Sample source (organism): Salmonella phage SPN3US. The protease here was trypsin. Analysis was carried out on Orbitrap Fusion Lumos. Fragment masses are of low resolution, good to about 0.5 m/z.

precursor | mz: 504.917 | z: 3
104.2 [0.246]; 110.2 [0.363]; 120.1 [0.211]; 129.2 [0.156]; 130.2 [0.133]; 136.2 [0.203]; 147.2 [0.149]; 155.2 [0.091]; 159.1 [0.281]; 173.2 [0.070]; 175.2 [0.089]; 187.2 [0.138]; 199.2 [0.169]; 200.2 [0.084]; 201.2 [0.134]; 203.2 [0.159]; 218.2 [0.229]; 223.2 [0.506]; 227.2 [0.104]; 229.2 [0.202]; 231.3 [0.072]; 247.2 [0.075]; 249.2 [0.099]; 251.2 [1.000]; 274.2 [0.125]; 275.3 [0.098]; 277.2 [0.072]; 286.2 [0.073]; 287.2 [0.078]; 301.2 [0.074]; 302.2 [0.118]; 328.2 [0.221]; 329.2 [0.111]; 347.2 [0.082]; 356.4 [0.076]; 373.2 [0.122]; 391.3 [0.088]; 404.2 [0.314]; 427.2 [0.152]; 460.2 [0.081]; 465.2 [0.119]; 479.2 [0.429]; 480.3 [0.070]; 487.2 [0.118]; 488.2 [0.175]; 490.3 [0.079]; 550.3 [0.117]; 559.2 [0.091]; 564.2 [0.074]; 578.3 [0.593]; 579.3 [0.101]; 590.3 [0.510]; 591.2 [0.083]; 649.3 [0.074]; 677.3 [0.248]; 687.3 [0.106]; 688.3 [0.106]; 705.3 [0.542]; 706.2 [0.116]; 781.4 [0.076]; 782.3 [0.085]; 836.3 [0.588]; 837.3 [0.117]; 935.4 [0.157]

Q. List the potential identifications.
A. HIPMVVMDWGEAK (confidence 99%)

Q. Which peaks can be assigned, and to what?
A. 251.2 -> b2; 578.3 -> b5; 836.3 -> y7; 705.3 -> y6; 590.3 -> y5; 223.2 -> a2; 479.2 -> b4; 110.2 -> H immonium; 404.2 -> y4; 159.1 -> W immonium; 677.3 -> b6; 218.2 -> y2; 935.4 -> y8; 147.2 -> y1; 550.3 -> a5; 837.3 -> y7 isotope; 706.2 -> y6 isotope; 687.3 -> y6-H2O; 579.3 -> b5 isotope; 591.2 -> y5 isotope; 347.2 -> y3; 480.3 -> b4 isotope

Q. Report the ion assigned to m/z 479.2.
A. Assignment for m/z 479.2: b4, i.e. the first 4 residues (HIPM), charge 1+.

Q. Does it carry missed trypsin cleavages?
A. It has none.

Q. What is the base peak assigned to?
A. The ion observed at m/z 251.2 is b2. It represents the first 2 residues (HI), charge 1+.

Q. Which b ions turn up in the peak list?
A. b2, b4, b5 and b6.